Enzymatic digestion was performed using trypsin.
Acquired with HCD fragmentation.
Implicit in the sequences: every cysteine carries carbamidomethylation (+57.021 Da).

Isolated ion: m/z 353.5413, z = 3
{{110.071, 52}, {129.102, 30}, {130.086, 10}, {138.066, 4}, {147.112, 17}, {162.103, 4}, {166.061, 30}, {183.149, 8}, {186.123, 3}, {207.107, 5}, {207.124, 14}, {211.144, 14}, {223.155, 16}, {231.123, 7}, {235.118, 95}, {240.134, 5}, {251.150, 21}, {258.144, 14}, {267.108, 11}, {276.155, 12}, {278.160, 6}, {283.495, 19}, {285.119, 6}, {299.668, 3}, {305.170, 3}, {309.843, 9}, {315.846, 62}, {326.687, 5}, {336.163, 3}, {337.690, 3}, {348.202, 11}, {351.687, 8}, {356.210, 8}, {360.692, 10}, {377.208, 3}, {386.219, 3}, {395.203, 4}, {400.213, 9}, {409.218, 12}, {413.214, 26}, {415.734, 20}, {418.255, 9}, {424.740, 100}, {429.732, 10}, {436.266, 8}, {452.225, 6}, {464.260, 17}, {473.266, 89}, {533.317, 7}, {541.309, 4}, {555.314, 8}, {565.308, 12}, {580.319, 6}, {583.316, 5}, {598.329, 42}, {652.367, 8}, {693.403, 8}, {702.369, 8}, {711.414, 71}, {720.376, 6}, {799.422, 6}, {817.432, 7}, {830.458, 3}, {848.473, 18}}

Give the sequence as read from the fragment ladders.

Precursor at m/z 353.5413 and 3+, hence neutral mass 1057.602 Da.

y series (read from the C-terminus; start 19.018, water plus a proton):
y1 147.112: +128.094 = K
y2 276.155: +129.043 = E
y3 413.214: +137.059 = H
y4 541.309: +128.095 = K
y5 598.329: +57.020 = G
y6 711.414: +113.085 = L/I
y7 848.473: +137.059 = H
From: last y ion; to: whole peptide (MH+); difference: 210.14 = a gap that could be L/I + P

With a proton (1.007) as the starting point, the b ladder from the N-terminus reads:
b2 211.144: +210.137 = a gap that could be L/I + P
b3 348.202: +137.058 = H

Sequence with mass gaps: [210.137 Da]HLGKHEK. Read L as L or I.

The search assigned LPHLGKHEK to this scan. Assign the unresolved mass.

- LP: calculated 210.137, observed 210.137
Whole peptide: calculated 1057.603 Da, measured 1057.602.

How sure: confident
Peak labels: {"y1 +K": 147.112, "y2 +E": 276.155, "y3 +H": 413.214, "y3^2": 207.107, "y4 +K": 541.309, "y5 +G": 598.329, "y5^2": 299.668, "y6 +L": 711.414, "y6^2": 356.210, "y7 +H": 848.473, "y7^2": 424.740, "y7^3": 283.495, "y8^2 +P": 473.266, "y8^3": 315.846, "b2 +LP": 211.144, "b3 +H": 348.202, "y1-18": 129.102, "y1-17": 130.086, "y2-18": 258.144, "y3-18": 395.203, "y5-18": 580.319, "y6-18": 693.403, "y7-18": 830.458, "y7-18^2": 415.734, "y8-18^2": 464.260, "a2": 183.149, "int(GK)": 186.123, "int(PH-28)": 207.124, "int(HL-28)": 223.155, "int(PH)": 235.118, "int(HL)": 251.150, "int(HE)": 267.108, "int(HLGK)": 436.266, "int(GKHE)": 452.225, "int(PHLGK)": 533.317, "immonium H": 110.071}